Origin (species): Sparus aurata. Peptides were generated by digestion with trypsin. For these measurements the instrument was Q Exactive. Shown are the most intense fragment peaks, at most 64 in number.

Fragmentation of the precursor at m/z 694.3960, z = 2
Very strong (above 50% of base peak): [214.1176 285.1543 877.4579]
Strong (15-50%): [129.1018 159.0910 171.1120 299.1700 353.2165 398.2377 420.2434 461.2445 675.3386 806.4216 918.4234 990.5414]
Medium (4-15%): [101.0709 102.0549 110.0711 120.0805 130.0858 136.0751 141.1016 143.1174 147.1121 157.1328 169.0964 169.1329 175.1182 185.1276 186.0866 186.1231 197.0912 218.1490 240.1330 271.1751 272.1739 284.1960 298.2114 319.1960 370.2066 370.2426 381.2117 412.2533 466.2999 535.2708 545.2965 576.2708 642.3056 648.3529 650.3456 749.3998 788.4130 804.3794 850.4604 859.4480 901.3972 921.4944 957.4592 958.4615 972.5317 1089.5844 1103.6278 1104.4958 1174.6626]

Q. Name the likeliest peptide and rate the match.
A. VNALLAGTLDTTAK 0.99

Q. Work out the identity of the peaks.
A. y(1)-H2O = 129.1018 | y(1)-NH3 = 130.0858 | y(1) = 147.1121 | internal AL-CO = 157.1328 | internal AL = 185.1276 | internal NA = 186.0866 | a(2) = 186.1231 | b(2)-NH3 = 197.0912 | b(2) = 214.1176 | y(2) = 218.1490 | b(3) = 285.1543 | internal ALL = 298.2114 | internal NAL = 299.1700 | y(3) = 319.1960 | a(4) = 370.2426 | b(4)-NH3 = 381.2117 | b(4) = 398.2377 | internal NALL = 412.2533 | y(4) = 420.2434 | y(5) = 535.2708 | y(6) = 648.3529 | y(7) = 749.3998 | y(8)-H2O = 788.4130 | y(8) = 806.4216 | y(9)-H2O = 859.4480 | y(9) = 877.4579 | y(10)-H2O = 972.5317 | y(10) = 990.5414 | y(11) = 1103.6278 | y(12) = 1174.6626

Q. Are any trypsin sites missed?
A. The peptide contains none.